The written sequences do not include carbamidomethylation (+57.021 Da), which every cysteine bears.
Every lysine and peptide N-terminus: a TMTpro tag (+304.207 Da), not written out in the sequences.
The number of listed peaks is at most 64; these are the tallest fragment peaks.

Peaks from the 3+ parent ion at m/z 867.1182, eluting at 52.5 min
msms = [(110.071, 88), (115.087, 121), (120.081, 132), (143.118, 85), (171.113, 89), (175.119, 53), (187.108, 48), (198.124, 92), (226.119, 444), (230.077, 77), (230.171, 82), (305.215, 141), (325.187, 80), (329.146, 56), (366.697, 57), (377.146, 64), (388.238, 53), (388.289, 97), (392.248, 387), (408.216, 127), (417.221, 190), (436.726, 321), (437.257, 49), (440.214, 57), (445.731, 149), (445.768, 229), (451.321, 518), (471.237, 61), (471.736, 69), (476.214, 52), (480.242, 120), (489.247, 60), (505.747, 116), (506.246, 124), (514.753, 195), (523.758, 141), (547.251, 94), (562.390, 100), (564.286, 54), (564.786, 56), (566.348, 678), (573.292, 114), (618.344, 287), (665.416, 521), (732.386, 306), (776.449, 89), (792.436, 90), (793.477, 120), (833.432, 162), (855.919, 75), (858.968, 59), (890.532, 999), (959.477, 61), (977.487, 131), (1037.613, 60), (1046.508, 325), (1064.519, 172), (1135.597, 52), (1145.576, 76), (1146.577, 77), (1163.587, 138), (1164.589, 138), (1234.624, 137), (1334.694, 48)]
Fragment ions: 451.32 is y1, 566.35 is y2, 665.42 is y3, 793.48 is y4, 890.53 is y5, 445.77 is y5++, 392.25 is b1, 618.34 is b3, 732.39 is b4, 833.43 is b5, 977.49 is b7, 1064.52 is b8, 1163.59 is b9, 1234.62 is b10, 776.45 is y4-NH3, 388.24 is y4-H2O++, 437.26 is y5-NH3++, 959.48 is b7-H2O, 1046.51 is b8-H2O, 1145.58 is b9-H2O, 1135.60 is a9, 143.12 is internal VA-CO, 171.11 is internal VA, 187.11 is internal SV, 198.12 is internal PQ-CO, 226.12 is internal PQ, 230.08 is internal DN, 325.19 is internal PQV, 329.15 is internal VDN, 377.15 is internal DNF, 440.21 is internal PQVD, 476.21 is internal VDNF, 120.08 is immonium F, 305.22 is whole tag, 1146.58 is b9-H2O isotope, 1164.59 is b9 isotope
Best hit: SPENTGSSVAVDNFPQVDK
How sure: 90%
Error: -3.6 ppm
Matched intensity: 71%
Bond coverage: 13 of 18
Protein: Coiled-coil domain-containing protein 186 (CCDC186, Q7Z3E2)
Protein positions: 740-758
Protein's organism: Homo sapiens
Order not shown by the fragments: P2-E3, G6-S7, V11-F14

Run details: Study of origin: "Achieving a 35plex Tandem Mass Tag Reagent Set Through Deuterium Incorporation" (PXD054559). The sample material stems from Homo sapiens. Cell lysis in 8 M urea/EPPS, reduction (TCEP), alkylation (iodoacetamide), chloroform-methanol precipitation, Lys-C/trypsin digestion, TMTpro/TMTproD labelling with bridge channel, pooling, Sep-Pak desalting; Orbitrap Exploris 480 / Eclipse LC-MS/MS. The digesting enzyme was trypsin. Fragment ions were generated by HCD.